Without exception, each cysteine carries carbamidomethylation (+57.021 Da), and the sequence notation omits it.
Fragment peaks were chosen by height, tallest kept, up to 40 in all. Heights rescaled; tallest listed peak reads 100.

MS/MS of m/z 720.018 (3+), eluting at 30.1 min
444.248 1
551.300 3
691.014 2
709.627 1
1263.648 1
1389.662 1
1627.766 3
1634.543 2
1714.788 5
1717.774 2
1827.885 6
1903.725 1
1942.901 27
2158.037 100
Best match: SKDLSTVRVDYMSDDDLAK (0.90)
Formula: C90H148N24O35S
Share of listed intensity explained: 93%
From protein: Polysaccharide export protein (Fjoh_0353, A5FN31)
Protein positions: 27-45
Neutral mass: 2157.032 Da
Fragment matches:
444.248 → b4
551.300 → b10²⁺
1627.766 → y14
1714.788 → y15
1827.885 → y16
1942.901 → y17
2158.037 → precursor

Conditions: Source species: Flavobacterium johnsoniae. The proteins were cleaved with trypsin. Spectra were acquired on timsTOF Pro.